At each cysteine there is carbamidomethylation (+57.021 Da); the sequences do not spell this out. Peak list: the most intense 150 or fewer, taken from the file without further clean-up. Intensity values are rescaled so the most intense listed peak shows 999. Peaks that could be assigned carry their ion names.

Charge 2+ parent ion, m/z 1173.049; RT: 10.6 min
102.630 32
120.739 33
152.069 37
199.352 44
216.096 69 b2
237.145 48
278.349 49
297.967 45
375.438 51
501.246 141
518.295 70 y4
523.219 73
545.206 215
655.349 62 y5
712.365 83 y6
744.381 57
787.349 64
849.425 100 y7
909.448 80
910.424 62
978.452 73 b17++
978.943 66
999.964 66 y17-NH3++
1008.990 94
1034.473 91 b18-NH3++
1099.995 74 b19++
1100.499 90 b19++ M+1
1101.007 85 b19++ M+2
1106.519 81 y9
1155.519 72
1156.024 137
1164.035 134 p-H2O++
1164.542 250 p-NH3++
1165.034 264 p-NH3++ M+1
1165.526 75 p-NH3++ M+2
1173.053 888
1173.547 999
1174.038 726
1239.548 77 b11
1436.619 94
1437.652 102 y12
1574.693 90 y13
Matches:
- SQNQVTIHSQ(+0.98)DQEHGHKENK - 40%
- SQN(+0.98)QVTIHSQDQEHGHKENK - 35%
- SQNQ(+0.98)VTIHSQDQEHGHKENK - 20%
Organism: Homo sapiens
Observed mass: 2344.083 Da

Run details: Organism(s): Homo sapiens. Cleaved with trypsin. Analysis was carried out on Orbitrap Fusion Lumos.